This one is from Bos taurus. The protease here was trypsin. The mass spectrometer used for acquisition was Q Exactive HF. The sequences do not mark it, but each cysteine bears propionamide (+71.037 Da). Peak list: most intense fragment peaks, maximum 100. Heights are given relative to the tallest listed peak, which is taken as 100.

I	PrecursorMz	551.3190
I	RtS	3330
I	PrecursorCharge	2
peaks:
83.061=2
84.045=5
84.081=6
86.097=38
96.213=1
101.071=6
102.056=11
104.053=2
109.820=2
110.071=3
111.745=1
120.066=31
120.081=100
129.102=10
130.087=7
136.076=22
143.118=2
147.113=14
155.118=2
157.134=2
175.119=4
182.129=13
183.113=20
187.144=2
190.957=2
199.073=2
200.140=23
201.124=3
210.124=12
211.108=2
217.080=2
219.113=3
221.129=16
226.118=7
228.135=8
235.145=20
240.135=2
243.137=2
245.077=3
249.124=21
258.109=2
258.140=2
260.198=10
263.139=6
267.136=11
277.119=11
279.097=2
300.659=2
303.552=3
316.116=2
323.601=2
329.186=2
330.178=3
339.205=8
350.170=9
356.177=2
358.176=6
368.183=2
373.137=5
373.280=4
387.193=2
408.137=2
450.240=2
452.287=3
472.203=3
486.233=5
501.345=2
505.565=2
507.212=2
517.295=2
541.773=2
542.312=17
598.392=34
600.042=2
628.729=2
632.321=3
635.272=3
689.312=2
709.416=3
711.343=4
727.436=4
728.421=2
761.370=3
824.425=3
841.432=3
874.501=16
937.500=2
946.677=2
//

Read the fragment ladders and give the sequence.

The precursor ion at m/z 551.3190 carries charge 2+, so its neutral mass is 1100.623 Da.

Starting from water plus a proton (19.018), the y series reads from the C-terminus:
y1 147.113: +128.095 = K
y2 260.198: +113.085 = L/I
y3 373.280: +113.082 = L/I
y4 501.345: +128.065 = Q
y5 598.392: +97.047 = P
y6 727.436: +129.044 = E
y7 874.501: +147.065 = F
Taking the last y ion from MH+ leaves 227.13 = possibly A + R, or L/I + N, or Q + V (order not shown)

The steps fix [227.13]FEPQLLK, where a mass stands for residues that they leave open. L = Leu or Ile.

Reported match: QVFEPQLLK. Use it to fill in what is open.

QV accounts for the 227.13 gap (calc. 227.127).
Calculated mass 1100.623 Da; observed 1100.623 Da.

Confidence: firm
Ions assigned: immonium F at 120.08, immonium L/I at 86.10, y5 at 598.39, a2 at 200.14, internal FE-CO at 249.12, p-H2O++ at 542.31, y7 at 874.50, y1 at 147.11, b2-H2O at 210.12, internal FE at 277.12, immonium E at 102.06, y1-H2O at 129.10, y2 at 260.20, b2 at 228.14, internal PQL at 339.21, y1-NH3 at 130.09, internal PQ at 226.12, a1 at 101.07, immonium K-NH3 at 84.08, b3-NH3 at 358.18, immonium E-H2O at 84.05, b4-H2O at 486.23, y3 at 373.28, b6-H2O at 711.34, y6 at 727.44, b7-H2O at 824.43, internal PQLL at 452.29, y6-H2O at 709.42, y4 at 501.35, b2-NH3 at 211.11